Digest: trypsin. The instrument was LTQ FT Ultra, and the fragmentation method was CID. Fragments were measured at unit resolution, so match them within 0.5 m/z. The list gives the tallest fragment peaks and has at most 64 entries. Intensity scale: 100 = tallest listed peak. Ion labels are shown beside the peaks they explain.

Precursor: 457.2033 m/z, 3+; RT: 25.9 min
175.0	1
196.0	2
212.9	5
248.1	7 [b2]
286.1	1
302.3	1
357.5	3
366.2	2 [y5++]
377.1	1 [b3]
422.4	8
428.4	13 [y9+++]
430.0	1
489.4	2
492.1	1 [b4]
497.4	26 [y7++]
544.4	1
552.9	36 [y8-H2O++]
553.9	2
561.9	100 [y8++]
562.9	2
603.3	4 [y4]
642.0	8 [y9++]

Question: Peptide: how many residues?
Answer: It contains 10 residues.

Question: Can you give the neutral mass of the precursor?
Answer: 1368.588 Da; that is (m/z − 1.00728) times 3.

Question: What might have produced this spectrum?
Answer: SC(+57.02)EDFQNWKR
Estimated probability: 0.99

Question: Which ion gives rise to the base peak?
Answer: m/z 561.9 corresponds to y8++, i.e. the last 8 residues (EDFQNWKR), charge 2+.

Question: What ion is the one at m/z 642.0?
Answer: Identity of m/z 642.0: y9++ - the last 9 residues (CEDFQNWKR), charge 2+.

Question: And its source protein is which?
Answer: E3 ubiquitin-protein ligase RNF31 (RNF31, Q96EP0), residues 840 to 849.

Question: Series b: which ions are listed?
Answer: b2, b3 and b4.